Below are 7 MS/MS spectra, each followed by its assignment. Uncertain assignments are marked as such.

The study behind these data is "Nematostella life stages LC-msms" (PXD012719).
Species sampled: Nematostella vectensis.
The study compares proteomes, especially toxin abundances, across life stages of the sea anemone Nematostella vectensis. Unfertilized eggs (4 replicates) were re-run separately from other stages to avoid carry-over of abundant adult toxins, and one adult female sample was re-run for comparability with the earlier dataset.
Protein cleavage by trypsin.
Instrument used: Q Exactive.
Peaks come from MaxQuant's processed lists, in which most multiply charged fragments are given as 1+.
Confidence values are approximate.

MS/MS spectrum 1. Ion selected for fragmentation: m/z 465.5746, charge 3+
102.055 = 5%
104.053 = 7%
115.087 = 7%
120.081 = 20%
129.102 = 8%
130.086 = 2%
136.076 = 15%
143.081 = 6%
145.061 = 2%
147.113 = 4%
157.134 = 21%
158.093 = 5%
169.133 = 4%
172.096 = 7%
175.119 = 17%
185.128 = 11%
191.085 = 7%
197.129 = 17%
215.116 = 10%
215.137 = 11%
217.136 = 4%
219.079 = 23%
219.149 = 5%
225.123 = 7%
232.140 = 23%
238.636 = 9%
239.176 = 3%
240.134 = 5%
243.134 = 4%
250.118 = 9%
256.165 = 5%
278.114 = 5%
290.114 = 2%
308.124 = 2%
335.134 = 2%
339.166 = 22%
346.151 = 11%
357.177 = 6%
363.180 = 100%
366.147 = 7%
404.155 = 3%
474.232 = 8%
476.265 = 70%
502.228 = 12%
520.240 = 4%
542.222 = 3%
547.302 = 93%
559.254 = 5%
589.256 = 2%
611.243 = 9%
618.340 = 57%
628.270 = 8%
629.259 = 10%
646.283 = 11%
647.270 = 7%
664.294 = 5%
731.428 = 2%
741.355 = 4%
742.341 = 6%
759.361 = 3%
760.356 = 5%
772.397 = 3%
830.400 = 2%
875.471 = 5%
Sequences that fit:
#1 ELNYGSLAAIMGR: high
Theoretical neutral mass: 1393.7024 Da | Order not fixed by the main ion series: E1-L2, G5-S6
Fragment ions:
102.055 = 5% a1
104.053 = 7% imm. M
115.087 = 7% internal AA-CO
120.081 = 20% none
129.102 = 8% none
130.086 = 2% none
136.076 = 15% imm. Y
143.081 = 6% internal AA
145.061 = 2% internal GS
147.113 = 4% none
157.134 = 21% internal LA-CO
158.093 = 5% y1-NH3
169.133 = 4% none
172.096 = 7% none
175.119 = 17% y1
185.128 = 11% internal LA
191.085 = 7% none
197.129 = 17% none
215.116 = 10% y2-NH3
215.137 = 11% a2
217.136 = 4% none
219.079 = 23% none
219.149 = 5% none
225.123 = 7% b2-H2O
232.140 = 23% y2
238.636 = 9% y4++
239.176 = 3% none
240.134 = 5% none
243.134 = 4% b2
250.118 = 9% internal NY-CO
256.165 = 5% internal LAA
278.114 = 5% internal NY
290.114 = 2% internal YGS-H2O
308.124 = 2% internal YGS
335.134 = 2% internal NYG
339.166 = 22% b3-H2O
346.151 = 11% y3-NH3
357.177 = 6% b3
363.180 = 100% y3
366.147 = 7% none
404.155 = 3% none
474.232 = 8% none
476.265 = 70% y4
502.228 = 12% b4-H2O
520.240 = 4% b4
542.222 = 3% none
547.302 = 93% y5
559.254 = 5% b5-H2O
589.256 = 2% none
611.243 = 9% none
618.340 = 57% y6
628.270 = 8% none
629.259 = 10% none
646.283 = 11% b6-H2O
647.270 = 7% b6-NH3
664.294 = 5% b6
731.428 = 2% y7
741.355 = 4% none
742.341 = 6% none
759.361 = 3% b7-H2O
760.356 = 5% b7-NH3
772.397 = 3% none
830.400 = 2% b8-H2O
875.471 = 5% y9

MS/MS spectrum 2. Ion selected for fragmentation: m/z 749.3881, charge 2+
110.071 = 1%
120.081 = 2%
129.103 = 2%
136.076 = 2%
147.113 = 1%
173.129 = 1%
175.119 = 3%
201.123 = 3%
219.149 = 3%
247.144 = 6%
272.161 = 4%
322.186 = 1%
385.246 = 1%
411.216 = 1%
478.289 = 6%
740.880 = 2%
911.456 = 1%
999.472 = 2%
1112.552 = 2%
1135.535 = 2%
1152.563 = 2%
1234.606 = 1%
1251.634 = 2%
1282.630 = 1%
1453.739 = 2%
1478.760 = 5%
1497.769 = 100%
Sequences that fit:
#1 VFVTTEVEDRFR: high
Theoretical neutral mass: 1496.7623 Da | Protein: Calponin-homology (CH) domain-containing protein (NEMVEDRAFT_v1g239614, A7RNL3) | Protein's organism: Nematostella vectensis | Order not fixed by the main ion series: V1-F2, T4-E6, V7-D9
Fragment ions:
110.071 = 1% none
120.081 = 2% imm. F
129.103 = 2% none
136.076 = 2% none
147.113 = 1% none
173.129 = 1% none
175.119 = 3% y1
201.123 = 3% none
219.149 = 3% a2
247.144 = 6% b2
272.161 = 4% none
322.186 = 1% y2
385.246 = 1% none
411.216 = 1% y6++
478.289 = 6% y3
740.880 = 2% parent-NH3++
911.456 = 1% none
999.472 = 2% none
1112.552 = 2% none
1135.535 = 2% y9-NH3
1152.563 = 2% y9
1234.606 = 1% y10-NH3
1251.634 = 2% y10
1282.630 = 1% none
1453.739 = 2% none
1478.760 = 5% none
1497.769 = 100% parent

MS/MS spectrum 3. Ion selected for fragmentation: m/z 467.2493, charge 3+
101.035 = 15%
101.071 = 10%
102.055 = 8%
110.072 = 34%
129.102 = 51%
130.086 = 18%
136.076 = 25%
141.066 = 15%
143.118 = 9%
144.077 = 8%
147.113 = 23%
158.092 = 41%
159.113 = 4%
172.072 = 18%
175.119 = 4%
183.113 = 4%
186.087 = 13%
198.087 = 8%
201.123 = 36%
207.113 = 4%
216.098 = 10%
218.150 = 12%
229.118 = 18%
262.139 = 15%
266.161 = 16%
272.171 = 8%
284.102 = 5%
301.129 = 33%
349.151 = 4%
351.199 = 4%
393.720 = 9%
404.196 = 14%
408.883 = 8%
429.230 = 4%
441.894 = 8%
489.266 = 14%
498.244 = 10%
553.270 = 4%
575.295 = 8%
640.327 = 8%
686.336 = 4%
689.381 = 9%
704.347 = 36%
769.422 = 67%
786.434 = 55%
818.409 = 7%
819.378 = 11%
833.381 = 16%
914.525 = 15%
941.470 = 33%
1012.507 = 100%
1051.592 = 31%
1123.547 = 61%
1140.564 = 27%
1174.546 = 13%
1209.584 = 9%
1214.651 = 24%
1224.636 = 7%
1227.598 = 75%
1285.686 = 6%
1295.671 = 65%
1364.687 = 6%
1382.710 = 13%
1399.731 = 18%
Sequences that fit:
#1 NAYHKPSINLDK: high
Theoretical neutral mass: 1398.7256 Da | Protein: Large ribosomal subunit protein uL15 (NEMVEDRAFT_v1g85854, A7RLF6) | Protein's organism: Nematostella vectensis | Order not fixed by the main ion series: S7-I8, N9-L10
Fragment ions:
101.035 = 15% none
101.071 = 10% none
102.055 = 8% none
110.072 = 34% imm. H
129.102 = 51% y1-H2O
130.086 = 18% y1-NH3
136.076 = 25% imm. Y
141.066 = 15% none
143.118 = 9% none
144.077 = 8% none
147.113 = 23% y1
158.092 = 41% a2
159.113 = 4% none
172.072 = 18% none
175.119 = 4% none
183.113 = 4% none
186.087 = 13% b2
198.087 = 8% none
201.123 = 36% none
207.113 = 4% none
216.098 = 10% none
218.150 = 12% none
229.118 = 18% none
262.139 = 15% y2
266.161 = 16% none
272.171 = 8% none
284.102 = 5% none
301.129 = 33% none
349.151 = 4% b3
351.199 = 4% y9+++
393.720 = 9% y7++
404.196 = 14% none
408.883 = 8% none
429.230 = 4% none
441.894 = 8% none
489.266 = 14% y4
498.244 = 10% none
553.270 = 4% none
575.295 = 8% none
640.327 = 8% internal PSINLD
686.336 = 4% none
689.381 = 9% y6
704.347 = 36% none
769.422 = 67% none
786.434 = 55% y7
818.409 = 7% none
819.378 = 11% none
833.381 = 16% none
914.525 = 15% y8
941.470 = 33% none
1012.507 = 100% none
1051.592 = 31% y9
1123.547 = 61% none
1140.564 = 27% none
1174.546 = 13% none
1209.584 = 9% none
1214.651 = 24% y10
1224.636 = 7% none
1227.598 = 75% none
1285.686 = 6% y11
1295.671 = 65% none
1364.687 = 6% none
1382.710 = 13% none
1399.731 = 18% parent

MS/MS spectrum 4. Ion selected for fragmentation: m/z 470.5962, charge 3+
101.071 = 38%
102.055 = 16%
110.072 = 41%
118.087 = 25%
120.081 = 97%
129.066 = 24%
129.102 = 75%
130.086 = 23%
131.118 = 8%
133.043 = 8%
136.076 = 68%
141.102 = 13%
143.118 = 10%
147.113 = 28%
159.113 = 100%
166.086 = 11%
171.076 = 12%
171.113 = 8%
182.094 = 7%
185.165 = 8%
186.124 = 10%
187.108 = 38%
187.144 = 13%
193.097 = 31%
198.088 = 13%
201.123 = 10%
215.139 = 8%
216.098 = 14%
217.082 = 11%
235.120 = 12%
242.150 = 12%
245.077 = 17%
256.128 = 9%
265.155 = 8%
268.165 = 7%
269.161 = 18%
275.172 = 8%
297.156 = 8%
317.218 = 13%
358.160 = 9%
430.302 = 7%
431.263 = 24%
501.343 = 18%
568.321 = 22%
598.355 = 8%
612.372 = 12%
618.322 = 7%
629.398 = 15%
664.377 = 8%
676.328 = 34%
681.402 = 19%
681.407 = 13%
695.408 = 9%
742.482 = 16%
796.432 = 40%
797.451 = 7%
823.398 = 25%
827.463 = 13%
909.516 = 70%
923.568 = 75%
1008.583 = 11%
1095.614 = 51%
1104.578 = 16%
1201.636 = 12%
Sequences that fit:
#1 GASVSVIDLHGVGAK: high
Theoretical neutral mass: 1408.7674 Da | Protein: (3R)-3-hydroxyacyl-CoA dehydrogenase (NEMVEDRAFT_v1g241360, A7RXH2) | Protein's organism: Nematostella vectensis | Order not fixed by the main ion series: G1-A2, G11-V12, G13-A14
Fragment ions:
101.071 = 38% a2
102.055 = 16% none
110.072 = 41% imm. H
118.087 = 25% none
120.081 = 97% none
129.066 = 24% b2
129.102 = 75% y1-H2O
130.086 = 23% y1-NH3
131.118 = 8% none
133.043 = 8% none
136.076 = 68% none
141.102 = 13% none
143.118 = 10% none
147.113 = 28% y1
159.113 = 100% none
166.086 = 11% none
171.076 = 12% none
171.113 = 8% none
182.094 = 7% none
185.165 = 8% none
186.124 = 10% none
187.108 = 38% none
187.144 = 13% none
193.097 = 31% none
198.088 = 13% b3-H2O
201.123 = 10% y2-NH3
215.139 = 8% none
216.098 = 14% b3
217.082 = 11% none
235.120 = 12% none
242.150 = 12% none
245.077 = 17% none
256.128 = 9% none
265.155 = 8% none
268.165 = 7% none
269.161 = 18% none
275.172 = 8% y3
297.156 = 8% b4-H2O
317.218 = 13% none
358.160 = 9% none
430.302 = 7% none
431.263 = 24% y5
501.343 = 18% none
568.321 = 22% y6
598.355 = 8% none
612.372 = 12% none
618.322 = 7% none
629.398 = 15% none
664.377 = 8% y7-NH3
676.328 = 34% none
681.402 = 19% y7
681.407 = 13% none
695.408 = 9% none
742.482 = 16% none
796.432 = 40% y8
797.451 = 7% none
823.398 = 25% none
827.463 = 13% none
909.516 = 70% y9
923.568 = 75% none
1008.583 = 11% y10
1095.614 = 51% y11
1104.578 = 16% none
1201.636 = 12% none

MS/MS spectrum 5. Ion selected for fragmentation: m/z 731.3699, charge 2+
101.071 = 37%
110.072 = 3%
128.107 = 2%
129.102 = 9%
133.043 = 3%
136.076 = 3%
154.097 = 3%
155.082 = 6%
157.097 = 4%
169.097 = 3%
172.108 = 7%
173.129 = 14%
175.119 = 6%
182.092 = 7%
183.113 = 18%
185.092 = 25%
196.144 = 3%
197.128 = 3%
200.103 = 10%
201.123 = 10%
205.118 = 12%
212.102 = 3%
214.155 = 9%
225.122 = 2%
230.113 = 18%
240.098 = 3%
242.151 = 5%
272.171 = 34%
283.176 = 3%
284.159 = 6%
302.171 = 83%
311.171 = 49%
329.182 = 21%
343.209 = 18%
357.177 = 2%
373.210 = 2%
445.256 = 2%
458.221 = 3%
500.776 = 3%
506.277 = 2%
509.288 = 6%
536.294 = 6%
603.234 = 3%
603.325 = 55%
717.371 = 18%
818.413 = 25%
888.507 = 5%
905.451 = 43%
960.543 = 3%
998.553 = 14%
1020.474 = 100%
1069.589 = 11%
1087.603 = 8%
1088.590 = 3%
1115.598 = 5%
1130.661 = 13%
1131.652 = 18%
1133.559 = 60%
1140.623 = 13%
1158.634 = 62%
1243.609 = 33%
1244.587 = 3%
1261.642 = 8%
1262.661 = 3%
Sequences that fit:
#1 VTQIDSTNPYAPR: high
Theoretical neutral mass: 1460.7260 Da | Protein: Tudor domain-containing protein (NEMVEDRAFT_v1g247841, A7SWQ8) | Protein's organism: Nematostella vectensis | Order not fixed by the main ion series: V1-T2
Fragment ions:
101.071 = 37% imm. Q
110.072 = 3% none
128.107 = 2% none
129.102 = 9% none
133.043 = 3% none
136.076 = 3% imm. Y
154.097 = 3% none
155.082 = 6% none
157.097 = 4% none
169.097 = 3% internal AP
172.108 = 7% none
173.129 = 14% a2
175.119 = 6% y1
182.092 = 7% none
183.113 = 18% b2-H2O
185.092 = 25% none
196.144 = 3% none
197.128 = 3% none
200.103 = 10% none
201.123 = 10% b2
205.118 = 12% none
212.102 = 3% internal NP
214.155 = 9% internal QI-CO
225.122 = 2% none
230.113 = 18% internal TQ
240.098 = 3% none
242.151 = 5% internal QI
272.171 = 34% y2
283.176 = 3% none
284.159 = 6% none
302.171 = 83% none
311.171 = 49% b3-H2O
329.182 = 21% b3
343.209 = 18% y3
357.177 = 2% internal QID
373.210 = 2% none
445.256 = 2% none
458.221 = 3% internal TQID
500.776 = 3% none
506.277 = 2% y4
509.288 = 6% none
536.294 = 6% none
603.234 = 3% none
603.325 = 55% y5
717.371 = 18% y6
818.413 = 25% y7
888.507 = 5% none
905.451 = 43% y8
960.543 = 3% none
998.553 = 14% none
1020.474 = 100% y9
1069.589 = 11% none
1087.603 = 8% none
1088.590 = 3% none
1115.598 = 5% none
1130.661 = 13% none
1131.652 = 18% none
1133.559 = 60% y10
1140.623 = 13% none
1158.634 = 62% none
1243.609 = 33% y11-H2O
1244.587 = 3% y11-NH3
1261.642 = 8% none
1262.661 = 3% none

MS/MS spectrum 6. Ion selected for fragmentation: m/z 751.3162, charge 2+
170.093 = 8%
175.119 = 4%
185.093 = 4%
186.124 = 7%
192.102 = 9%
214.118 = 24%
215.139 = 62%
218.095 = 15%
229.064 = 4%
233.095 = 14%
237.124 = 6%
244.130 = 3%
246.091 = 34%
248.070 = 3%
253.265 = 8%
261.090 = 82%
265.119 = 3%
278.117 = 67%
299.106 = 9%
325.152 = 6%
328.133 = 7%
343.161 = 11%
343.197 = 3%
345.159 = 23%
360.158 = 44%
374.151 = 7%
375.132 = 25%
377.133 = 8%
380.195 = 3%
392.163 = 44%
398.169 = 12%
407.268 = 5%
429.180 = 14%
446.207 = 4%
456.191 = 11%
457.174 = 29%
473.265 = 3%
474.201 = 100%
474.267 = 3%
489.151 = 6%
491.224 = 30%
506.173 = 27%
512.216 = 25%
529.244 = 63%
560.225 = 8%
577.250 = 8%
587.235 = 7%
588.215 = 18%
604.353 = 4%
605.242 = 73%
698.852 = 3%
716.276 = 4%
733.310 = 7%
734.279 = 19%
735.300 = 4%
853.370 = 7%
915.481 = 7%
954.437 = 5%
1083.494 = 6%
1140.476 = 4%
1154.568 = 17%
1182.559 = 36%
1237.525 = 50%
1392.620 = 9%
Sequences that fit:
#1 YTPSNSMELC(cam)DGK: low
Fragment ions:
170.093 = 8% none
175.119 = 4% none
185.093 = 4% none
186.124 = 7% y2-H2O
192.102 = 9% none
214.118 = 24% none
215.139 = 62% none
218.095 = 15% none
229.064 = 4% none
233.095 = 14% none
237.124 = 6% a2
244.130 = 3% none
246.091 = 34% none
248.070 = 3% none
253.265 = 8% none
261.090 = 82% none
265.119 = 3% b2
278.117 = 67% none
299.106 = 9% none
325.152 = 6% none
328.133 = 7% none
343.161 = 11% none
343.197 = 3% none
345.159 = 23% none
360.158 = 44% none
374.151 = 7% none
375.132 = 25% none
377.133 = 8% none
380.195 = 3% none
392.163 = 44% none
398.169 = 12% none
407.268 = 5% none
429.180 = 14% none
446.207 = 4% none
456.191 = 11% none
457.174 = 29% none
473.265 = 3% none
474.201 = 100% none
474.267 = 3% none
489.151 = 6% none
491.224 = 30% none
506.173 = 27% none
512.216 = 25% none
529.244 = 63% none
560.225 = 8% none
577.250 = 8% none
587.235 = 7% none
588.215 = 18% none
604.353 = 4% none
605.242 = 73% none
698.852 = 3% none
716.276 = 4% none
733.310 = 7% none
734.279 = 19% none
735.300 = 4% none
853.370 = 7% none
915.481 = 7% none
954.437 = 5% none
1083.494 = 6% none
1140.476 = 4% y10
1154.568 = 17% none
1182.559 = 36% none
1237.525 = 50% y11
1392.620 = 9% none

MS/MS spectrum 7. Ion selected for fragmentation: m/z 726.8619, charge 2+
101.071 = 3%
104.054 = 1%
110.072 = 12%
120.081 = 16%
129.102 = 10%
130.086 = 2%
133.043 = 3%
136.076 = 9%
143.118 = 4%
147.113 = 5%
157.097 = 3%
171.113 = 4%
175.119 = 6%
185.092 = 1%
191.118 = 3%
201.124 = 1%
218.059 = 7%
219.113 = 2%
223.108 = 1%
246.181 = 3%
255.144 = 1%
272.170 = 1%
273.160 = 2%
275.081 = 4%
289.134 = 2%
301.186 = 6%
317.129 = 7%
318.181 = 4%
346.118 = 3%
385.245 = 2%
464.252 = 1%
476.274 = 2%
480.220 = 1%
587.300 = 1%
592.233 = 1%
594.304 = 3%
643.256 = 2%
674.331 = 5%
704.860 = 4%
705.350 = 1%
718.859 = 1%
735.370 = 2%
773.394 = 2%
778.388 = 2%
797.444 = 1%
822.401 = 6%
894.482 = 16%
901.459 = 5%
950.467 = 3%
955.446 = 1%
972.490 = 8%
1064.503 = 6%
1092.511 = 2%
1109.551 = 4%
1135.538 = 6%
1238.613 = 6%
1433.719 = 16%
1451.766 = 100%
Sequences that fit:
#1 VAFANQSQMTEVK: high
Theoretical neutral mass: 1451.7079 Da | Order not fixed by the main ion series: V1-A2, Q8-M9, T10-E11
Fragment ions:
101.071 = 3% imm. Q
104.054 = 1% imm. M
110.072 = 12% none
120.081 = 16% imm. F
129.102 = 10% y1-H2O
130.086 = 2% y1-NH3
133.043 = 3% none
136.076 = 9% none
143.118 = 4% a2
147.113 = 5% y1
157.097 = 3% none
171.113 = 4% b2
175.119 = 6% none
185.092 = 1% none
191.118 = 3% none
201.124 = 1% none
218.059 = 7% none
219.113 = 2% none
223.108 = 1% none
246.181 = 3% y2
255.144 = 1% none
272.170 = 1% none
273.160 = 2% none
275.081 = 4% none
289.134 = 2% none
301.186 = 6% none
317.129 = 7% none
318.181 = 4% b3
346.118 = 3% none
385.245 = 2% none
464.252 = 1% none
476.274 = 2% y4
480.220 = 1% none
587.300 = 1% none
592.233 = 1% none
594.304 = 3% none
643.256 = 2% none
674.331 = 5% none
704.860 = 4% none
705.350 = 1% none
718.859 = 1% none
735.370 = 2% y6
773.394 = 2% none
778.388 = 2% none
797.444 = 1% none
822.401 = 6% y7
894.482 = 16% none
901.459 = 5% none
950.467 = 3% y8
955.446 = 1% none
972.490 = 8% none
1064.503 = 6% y9
1092.511 = 2% none
1109.551 = 4% none
1135.538 = 6% y10
1238.613 = 6% none
1433.719 = 16% none
1451.766 = 100% none